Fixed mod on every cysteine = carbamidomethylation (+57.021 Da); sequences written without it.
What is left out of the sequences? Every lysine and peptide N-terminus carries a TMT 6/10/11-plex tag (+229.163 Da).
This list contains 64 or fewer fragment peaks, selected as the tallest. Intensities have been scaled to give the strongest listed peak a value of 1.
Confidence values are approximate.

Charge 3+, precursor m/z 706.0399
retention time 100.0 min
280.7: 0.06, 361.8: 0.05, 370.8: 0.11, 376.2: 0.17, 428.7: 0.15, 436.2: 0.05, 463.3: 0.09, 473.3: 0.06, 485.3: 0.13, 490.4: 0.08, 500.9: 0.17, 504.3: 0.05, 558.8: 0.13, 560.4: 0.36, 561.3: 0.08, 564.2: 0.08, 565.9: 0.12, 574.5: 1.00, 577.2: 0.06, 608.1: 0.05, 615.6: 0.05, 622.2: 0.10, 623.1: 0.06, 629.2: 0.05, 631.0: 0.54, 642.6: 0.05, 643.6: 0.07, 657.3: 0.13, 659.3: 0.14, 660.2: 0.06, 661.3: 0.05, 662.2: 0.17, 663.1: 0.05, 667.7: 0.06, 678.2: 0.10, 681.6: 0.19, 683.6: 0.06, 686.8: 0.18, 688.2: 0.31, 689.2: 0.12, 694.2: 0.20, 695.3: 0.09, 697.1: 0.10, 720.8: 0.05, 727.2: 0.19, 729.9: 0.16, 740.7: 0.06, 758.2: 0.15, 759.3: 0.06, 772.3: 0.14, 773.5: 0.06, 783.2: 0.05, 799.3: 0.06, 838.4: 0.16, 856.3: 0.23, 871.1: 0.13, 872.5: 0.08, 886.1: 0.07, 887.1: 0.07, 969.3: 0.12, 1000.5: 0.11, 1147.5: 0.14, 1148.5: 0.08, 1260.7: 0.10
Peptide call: TAASVLNNFIES(+79.97)PSK
Match confidence: fairly confident, 95%
Formula: C85[13C]8H153N20[15N]2O31P
Calculated monoisotopic mass: 2115.1019 Da
Precursor mass error: -1.9 ppm
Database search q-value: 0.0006
Protein match: Methylcytosine dioxygenase TET2 (TET2, Q6N021)
Taxon: Homo sapiens
Observed mass: 2115.098 Da
Residues whose order the peaks leave open: T1-A3, S4-V5
Peak identities: 376.2 (y1), 463.3 (y2), 560.4 (y3), 727.2 (y4), 856.3 (y5), 428.7 (y5²⁺), 969.3 (y6), 485.3 (y6²⁺), 558.8 (y7²⁺), 473.3 (b3), 659.3 (b5), 772.3 (b6), 1000.5 (b8), 500.9 (b8²⁺), 1147.5 (b9), 574.5 (b9²⁺), 1260.7 (b10), 631.0 (b10²⁺), 871.1 (b14²⁺), 629.2 (y4-H3PO4), 758.2 (y5-H3PO4), 838.4 (y5-H2O), 436.2 (y6-H3PO4²⁺), 561.3 (y3 isotope), 660.2 (b5 isotope), 759.3 (y5-H3PO4 isotope), 1148.5 (b9 isotope)

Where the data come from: This one is from Homo sapiens. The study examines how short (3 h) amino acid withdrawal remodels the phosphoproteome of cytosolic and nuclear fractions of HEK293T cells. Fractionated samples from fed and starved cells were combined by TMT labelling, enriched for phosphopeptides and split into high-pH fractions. Conditions of this sample: strain: HEK293T; material: cells; extract: phosphopeptide enrichment (Fe-NTA); fraction: 1. Proteolysis was carried out with trypsin. MS2 spectra: CID, acquired on Orbitrap Fusion Lumos. The fragment scans are low resolution (about ±0.5 m/z).